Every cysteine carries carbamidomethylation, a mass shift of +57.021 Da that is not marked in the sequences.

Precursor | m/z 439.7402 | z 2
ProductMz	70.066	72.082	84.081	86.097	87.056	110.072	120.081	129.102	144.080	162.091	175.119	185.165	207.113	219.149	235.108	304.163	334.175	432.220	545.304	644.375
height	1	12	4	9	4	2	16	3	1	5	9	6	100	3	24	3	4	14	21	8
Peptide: SFVIQER (99%)
Modified residues: none; Chemical formula: C39H63N11O12; Calculated mass: 877.4658 Da; Precursor error: +0.1 ppm; Intensity explained: 89%; Cleavages seen: 5 of 6; Protein's organism: Helicobacter pylori
What each peak is:
y1	175.119
y2	304.163
y3	432.220
y4	545.304
y5	644.375
b2	235.108
b3	334.175
a2	207.113
Imm-V	72.082
Imm-L/I	86.097
Imm-F	120.081

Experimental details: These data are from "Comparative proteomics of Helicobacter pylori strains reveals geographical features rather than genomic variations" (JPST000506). Recorded for this sample: organism: Helicobacter pylori. The digestion used trypsin.